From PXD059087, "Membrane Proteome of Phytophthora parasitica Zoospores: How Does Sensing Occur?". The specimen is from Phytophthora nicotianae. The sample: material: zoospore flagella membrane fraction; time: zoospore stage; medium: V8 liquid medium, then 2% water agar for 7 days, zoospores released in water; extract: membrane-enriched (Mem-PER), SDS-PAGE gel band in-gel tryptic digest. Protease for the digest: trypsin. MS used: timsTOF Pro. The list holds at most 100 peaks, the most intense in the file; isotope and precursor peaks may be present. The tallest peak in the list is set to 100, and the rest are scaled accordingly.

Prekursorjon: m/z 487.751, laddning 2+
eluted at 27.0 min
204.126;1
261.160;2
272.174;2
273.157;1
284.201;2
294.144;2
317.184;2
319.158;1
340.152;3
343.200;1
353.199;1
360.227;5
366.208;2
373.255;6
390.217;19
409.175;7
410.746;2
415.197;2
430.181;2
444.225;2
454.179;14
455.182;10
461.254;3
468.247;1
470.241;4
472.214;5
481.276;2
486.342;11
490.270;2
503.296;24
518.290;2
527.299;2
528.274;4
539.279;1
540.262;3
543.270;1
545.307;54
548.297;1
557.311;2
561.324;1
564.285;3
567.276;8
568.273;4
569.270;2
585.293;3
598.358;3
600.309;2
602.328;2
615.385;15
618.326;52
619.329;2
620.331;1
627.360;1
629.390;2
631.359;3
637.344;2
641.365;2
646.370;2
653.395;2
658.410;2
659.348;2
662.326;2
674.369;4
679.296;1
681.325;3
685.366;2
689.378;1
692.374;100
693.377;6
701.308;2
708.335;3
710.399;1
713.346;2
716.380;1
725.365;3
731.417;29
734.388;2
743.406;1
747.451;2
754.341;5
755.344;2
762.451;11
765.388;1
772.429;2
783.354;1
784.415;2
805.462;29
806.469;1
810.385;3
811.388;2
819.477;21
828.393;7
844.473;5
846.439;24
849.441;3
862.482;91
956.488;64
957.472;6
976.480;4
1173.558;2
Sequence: QDLDLWGK
How sure: firm
Lower-ranked matches: none close
PTMs: none
Monoisotopic mass: 973.4869 Da
Explained intensity: 25%
Bonds covered: 6 of 7
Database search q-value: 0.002
Identified fragments:
618.326 → y5
731.417 → y6
503.296 → y4
846.439 → y7
390.217 → y3
567.276 → b5-18
828.393 → b7
472.214 → b4
754.341 → b6-17
810.385 → b7-18
585.293 → b5
340.152 → b3-17
755.344 → b6-17 13C
619.329 → y5 13C
811.388 → b7-18 13C
366.208 → y6^2+
415.197 → int DLW
600.309 → y5-18
620.331 → y5 13C2